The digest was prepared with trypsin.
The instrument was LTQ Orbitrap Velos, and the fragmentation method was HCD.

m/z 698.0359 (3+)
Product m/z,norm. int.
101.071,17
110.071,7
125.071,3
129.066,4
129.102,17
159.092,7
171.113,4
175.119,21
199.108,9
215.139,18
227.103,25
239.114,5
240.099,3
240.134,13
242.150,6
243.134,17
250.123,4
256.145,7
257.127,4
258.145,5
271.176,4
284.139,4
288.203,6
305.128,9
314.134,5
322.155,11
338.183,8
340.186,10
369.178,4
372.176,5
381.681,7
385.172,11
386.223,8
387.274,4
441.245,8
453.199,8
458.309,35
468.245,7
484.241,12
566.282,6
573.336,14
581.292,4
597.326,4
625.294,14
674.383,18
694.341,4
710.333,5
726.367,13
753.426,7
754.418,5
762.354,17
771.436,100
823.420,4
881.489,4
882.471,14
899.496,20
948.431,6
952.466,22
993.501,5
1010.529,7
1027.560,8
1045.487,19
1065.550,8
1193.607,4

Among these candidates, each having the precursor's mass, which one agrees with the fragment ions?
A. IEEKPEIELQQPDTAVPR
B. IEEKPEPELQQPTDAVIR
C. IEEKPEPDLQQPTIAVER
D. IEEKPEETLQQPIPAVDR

B - IEEKPEPELQQPTDAVIR. The b and y ion matches total 5 for A, 18 for B, 6 for C and 5 for D.

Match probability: 0.99
Labelled peaks: 101.071: imm(Q), 171.113: internal AV, 175.119: y(1), 199.108: internal PT, 215.139: a(2), 227.103: internal PE, 240.134: internal EK-H2O, 242.150: internal LQ, 243.134: b(2), 257.127: internal QQ, 258.145: internal EK, 271.176: y(2)-NH3, 288.203: y(2), 314.134: internal PTD, 340.186: internal PEL, 372.176: b(3), 385.172: internal PTDA, 386.223: y(7)²⁺, 387.274: y(3), 441.245: y(8)-H2O²⁺, 453.199: internal PEPE, 458.309: y(4), 468.245: internal PELQ, 484.241: internal EEKP, 566.282: internal PEPEL, 573.336: y(5), 597.326: b(5), 674.383: y(6), 694.341: internal PEPELQ, 726.367: b(6), 753.426: y(7)-H2O, 771.436: y(7), 823.420: b(7), 881.489: y(8)-H2O, 882.471: y(8)-NH3, 899.496: y(8), 952.466: b(8), 1010.529: y(9)-NH3, 1027.560: y(9), 1065.550: b(9), 1193.607: b(10)